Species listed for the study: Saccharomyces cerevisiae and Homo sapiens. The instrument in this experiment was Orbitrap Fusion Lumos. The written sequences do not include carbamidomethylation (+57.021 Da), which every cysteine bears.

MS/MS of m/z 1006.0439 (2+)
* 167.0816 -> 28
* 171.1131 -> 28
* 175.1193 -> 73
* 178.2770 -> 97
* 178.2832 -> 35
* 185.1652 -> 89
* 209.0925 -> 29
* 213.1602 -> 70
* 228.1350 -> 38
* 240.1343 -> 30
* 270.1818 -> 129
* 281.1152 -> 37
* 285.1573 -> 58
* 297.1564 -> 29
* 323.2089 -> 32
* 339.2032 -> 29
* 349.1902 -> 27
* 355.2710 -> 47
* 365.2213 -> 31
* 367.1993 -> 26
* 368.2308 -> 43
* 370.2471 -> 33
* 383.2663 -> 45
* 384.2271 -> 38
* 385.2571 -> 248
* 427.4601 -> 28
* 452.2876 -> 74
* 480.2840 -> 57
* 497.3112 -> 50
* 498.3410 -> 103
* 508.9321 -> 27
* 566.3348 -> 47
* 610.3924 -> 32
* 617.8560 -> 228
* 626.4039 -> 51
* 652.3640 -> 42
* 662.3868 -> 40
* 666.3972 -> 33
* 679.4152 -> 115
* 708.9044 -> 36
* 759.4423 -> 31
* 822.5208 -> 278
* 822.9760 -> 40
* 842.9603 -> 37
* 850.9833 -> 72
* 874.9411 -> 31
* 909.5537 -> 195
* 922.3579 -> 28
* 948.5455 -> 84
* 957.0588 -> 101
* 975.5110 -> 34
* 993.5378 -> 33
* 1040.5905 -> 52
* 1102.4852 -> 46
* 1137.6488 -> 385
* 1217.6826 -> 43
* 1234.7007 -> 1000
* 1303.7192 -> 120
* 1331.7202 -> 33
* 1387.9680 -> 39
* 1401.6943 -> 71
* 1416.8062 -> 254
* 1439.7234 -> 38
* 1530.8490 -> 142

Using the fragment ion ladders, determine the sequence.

The neutral mass is 2010.073 Da for the 2+ precursor at m/z 1006.0439.

y ladder as read from the C-terminus, with water plus a proton (19.018) as the base:
y1 175.1193: +156.1015 = R
y3 385.2571: +210.1378 = tentatively L/I + P, order unknown
y4 498.3410: +113.0839 = L/I
y5 626.4039: +128.0629 = Q
y7 822.5208: +196.1169 = tentatively P + V, order unknown
y8 909.5537: +87.0329 = S
y9 1040.5905: +131.0368 = M
y10 1137.6488: +97.0583 = P
y11 1234.7007: +97.0519 = P
y12 1401.6943: +166.9936 = S(+79.97)
Delta mass, final y ion to intact peptide (MH+): 609.39 = residues not identified by this step

The b-ion series, read from the N-terminus, with a start of 1.007 (one proton):
b2 213.1602: +212.1529 = tentatively L/I + V, order unknown
b3 270.1818: +57.0216 = G
b4 383.2663: +113.0845 = L/I
b5 497.3112: +114.0449 = N
b6 610.3924: +113.0812 = L/I

So far the sequence reads [gap 212.1529]GLNLS(+79.97)PPMS[gap 196.1169]QL[gap 210.1378]R, with masses in place of the unread parts. I and L are not distinguished.

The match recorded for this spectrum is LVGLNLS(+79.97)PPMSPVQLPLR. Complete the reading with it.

The gap of 212.1529 is LV, calculated 212.152.
The gap of 196.1169 is PV, calculated 196.121.
The gap of 210.1378 is PL, calculated 210.137.
The peptide's calculated mass is 2010.074 Da.

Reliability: confident
Fragment ions: {"171.11": "internal-GL", "175.12": "y1", "185.17": "a2", "213.16": "b2", "228.14": "internal-LN", "270.18": "b3", "285.16": "internal-GLN", "339.20": "internal-QLP", "355.27": "a4", "368.23": "y3-NH3", "383.27": "b4", "384.23": "internal-VGLN", "385.26": "y3", "452.29": "internal-QLPL", "480.28": "b5-NH3", "497.31": "b5", "498.34": "y4", "610.39": "b6", "617.86": "y11^2", "626.40": "y5", "652.36": "y12-H3PO4^2", "679.42": "b7-H3PO4", "708.90": "y13-H3PO4^2", "822.52": "y7", "850.98": "y16-H3PO4^2", "909.55": "y8", "957.06": "parent-H3PO4^2", "1040.59": "y9", "1137.65": "y10", "1217.68": "y11-NH3", "1234.70": "y11", "1303.72": "y12-H3PO4", "1401.69": "y12", "1416.81": "y13-H3PO4", "1530.85": "y14-H3PO4"}